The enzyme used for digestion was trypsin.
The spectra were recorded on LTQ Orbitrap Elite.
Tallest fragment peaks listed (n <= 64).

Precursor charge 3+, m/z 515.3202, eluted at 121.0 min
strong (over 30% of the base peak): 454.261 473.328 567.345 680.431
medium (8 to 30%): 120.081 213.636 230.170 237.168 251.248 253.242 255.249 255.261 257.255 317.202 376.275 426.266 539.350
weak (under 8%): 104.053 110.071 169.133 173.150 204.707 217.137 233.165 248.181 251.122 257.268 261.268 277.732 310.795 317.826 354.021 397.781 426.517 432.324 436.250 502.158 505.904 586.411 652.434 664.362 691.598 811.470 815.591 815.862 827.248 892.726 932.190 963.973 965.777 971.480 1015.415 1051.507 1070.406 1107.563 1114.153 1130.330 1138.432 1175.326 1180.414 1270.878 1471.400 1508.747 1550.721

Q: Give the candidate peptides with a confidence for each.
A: [TMT6plex]-SHILMFLPK[TMT6plex]
Confidence in the match: almost certain
Also possible: nothing close

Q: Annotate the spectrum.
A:
mz,ion
104.053,imm. M
110.071,imm. H
120.081,imm. F
230.170,tag ion
237.168,y2^2
317.202,b1
376.275,y1
426.266,a2
436.250,b2-H2O
454.261,b2
473.328,y2
539.350,a3
567.345,b3
586.411,y3
652.434,a4
680.431,b4
811.470,b5

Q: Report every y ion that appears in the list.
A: y1, y2 and y3.